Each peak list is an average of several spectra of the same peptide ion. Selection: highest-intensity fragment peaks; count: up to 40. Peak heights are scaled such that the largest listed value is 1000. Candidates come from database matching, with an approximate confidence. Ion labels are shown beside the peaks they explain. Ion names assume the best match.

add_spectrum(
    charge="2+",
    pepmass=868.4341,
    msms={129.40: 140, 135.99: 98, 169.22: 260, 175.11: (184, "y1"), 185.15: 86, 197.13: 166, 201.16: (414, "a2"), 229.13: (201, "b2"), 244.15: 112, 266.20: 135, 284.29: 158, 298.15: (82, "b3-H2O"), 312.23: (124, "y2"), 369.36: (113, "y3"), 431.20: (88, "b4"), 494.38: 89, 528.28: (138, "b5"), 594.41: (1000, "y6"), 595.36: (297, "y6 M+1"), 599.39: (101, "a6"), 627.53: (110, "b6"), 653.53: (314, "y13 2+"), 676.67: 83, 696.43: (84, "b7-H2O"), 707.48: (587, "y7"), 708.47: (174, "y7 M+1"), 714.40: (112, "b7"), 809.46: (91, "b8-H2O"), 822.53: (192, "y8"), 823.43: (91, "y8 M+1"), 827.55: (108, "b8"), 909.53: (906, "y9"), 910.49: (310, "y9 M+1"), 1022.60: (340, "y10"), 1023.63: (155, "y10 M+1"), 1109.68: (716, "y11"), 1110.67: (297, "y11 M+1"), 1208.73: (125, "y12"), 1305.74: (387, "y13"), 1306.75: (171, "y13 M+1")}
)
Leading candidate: DLSDPVSISDIPGAGHR
Posterior probability: 0.99
Share of listed intensity explained: 86% | Bond coverage: 12 of 16 | Residues the ladder does not order: D1-L2, S3-D4, P12-A14

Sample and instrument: Sample source (organism): Zea mays. Fragmentation technique: HCD. The fragment scans are low resolution (about ±0.5 m/z).